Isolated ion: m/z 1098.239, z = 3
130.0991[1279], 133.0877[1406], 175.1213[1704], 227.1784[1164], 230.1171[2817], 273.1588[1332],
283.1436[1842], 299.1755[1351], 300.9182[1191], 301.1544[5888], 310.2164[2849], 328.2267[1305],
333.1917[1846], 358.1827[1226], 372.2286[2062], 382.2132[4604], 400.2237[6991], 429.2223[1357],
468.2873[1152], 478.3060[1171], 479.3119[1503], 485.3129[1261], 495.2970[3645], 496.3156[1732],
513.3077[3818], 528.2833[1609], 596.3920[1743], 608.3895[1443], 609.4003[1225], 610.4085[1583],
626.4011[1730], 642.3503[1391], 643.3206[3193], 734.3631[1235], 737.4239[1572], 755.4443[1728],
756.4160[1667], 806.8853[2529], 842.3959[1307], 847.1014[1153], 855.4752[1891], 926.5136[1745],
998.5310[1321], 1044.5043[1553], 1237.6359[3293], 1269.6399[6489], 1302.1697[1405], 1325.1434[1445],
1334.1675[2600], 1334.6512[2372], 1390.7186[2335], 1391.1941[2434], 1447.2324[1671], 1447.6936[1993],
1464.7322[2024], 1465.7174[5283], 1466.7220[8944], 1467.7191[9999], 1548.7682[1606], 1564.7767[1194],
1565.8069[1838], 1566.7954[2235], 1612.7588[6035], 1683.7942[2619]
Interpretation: TAGAVILEPIM[Oxidation]AVDIVAPEDNLGDVM[Oxidation]GHVSAR
How sure: 0.90
Also possible: none found
PTMs: oxidation on M11 and oxidation on M26; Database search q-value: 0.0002; Observed mass: 3291.695 Da; Stretches of unproven order: T1-G3, P9-V16, P18-L22, G23-V29, S30-A31
Marked peaks:
175.1213,y1
227.1784,internal IL
230.1171,b3
273.1588,a4
283.1436,b4-H2O
299.1755,internal AGAV
301.1544,b4
333.1917,y3
358.1827,internal PIM[Oxidation]
372.2286,a5
382.2132,b5-H2O
400.2237,b5
429.2223,internal PIM[Oxidation]A
485.3129,a6
495.2970,b6-H2O
513.3077,b6
608.3895,b7-H2O
626.4011,b7
643.3206,internal PIM[Oxidation]AVD
737.4239,b8-H2O
755.4443,b8
806.8853,y15 2+
842.3959,y16 2+
1044.5043,y10
1237.6359,y24-CH4SO 2+
1269.6399,y24 2+
1325.1434,y25-H2O 2+
1334.1675,y25 2+
1390.7186,y26 2+
1447.2324,y27 2+
1548.7682,y15-CH4SO
1612.7588,y15
1683.7942,y16

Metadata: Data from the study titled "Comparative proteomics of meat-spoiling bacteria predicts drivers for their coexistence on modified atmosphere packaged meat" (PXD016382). Digestion was done with trypsin. The peptide ions were fragmented by HCD; the mass spectrometer was Q Exactive HF-X.